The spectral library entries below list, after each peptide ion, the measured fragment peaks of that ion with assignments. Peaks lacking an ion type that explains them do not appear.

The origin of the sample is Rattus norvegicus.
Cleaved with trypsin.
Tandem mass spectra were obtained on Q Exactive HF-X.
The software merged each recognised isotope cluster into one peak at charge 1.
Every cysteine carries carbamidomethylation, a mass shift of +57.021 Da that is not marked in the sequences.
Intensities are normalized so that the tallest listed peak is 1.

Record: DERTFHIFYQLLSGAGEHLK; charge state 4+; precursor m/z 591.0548
101.071 (0.217) Q immonium
110.072 (0.273) H immonium
117.067 (0.039) int. SG-28
120.081 (0.141) F immonium
129.066 (0.055) int. GA
129.102 (0.058) y1-18
136.076 (0.218) Y immonium
145.062 (0.067) int. SG
147.113 (0.065) y1
173.129 (0.035) int. LS-28
201.125 (0.055) int. LS
251.152 (0.132) int. HI
260.198 (0.051) y2
261.161 (0.036) int. IF
283.145 (0.087) int. FY-28
311.137 (0.065) int. FY
324.130 (0.090) int. GEH
327.683 (0.043) y6^2
356.193 (0.048) y7^2
395.170 (0.033) int. AGEH
397.256 (0.170) y3
439.198 (0.094) int. FYQ
583.322 (0.243) y5
649.296 (0.073) b5
654.356 (0.092) y6
711.377 (0.351) y7
725.861 (0.090) b11^2
758.362 (0.177) a6
780.407 (0.047) y8-18
786.354 (0.891) b6
798.411 (0.836) y8
899.437 (0.862) b7
911.503 (0.103) y9
1046.505 (1.000) b8
1181.571 (0.384) a9
1209.566 (0.692) b9
1337.629 (0.983) b10
Conf.: 99%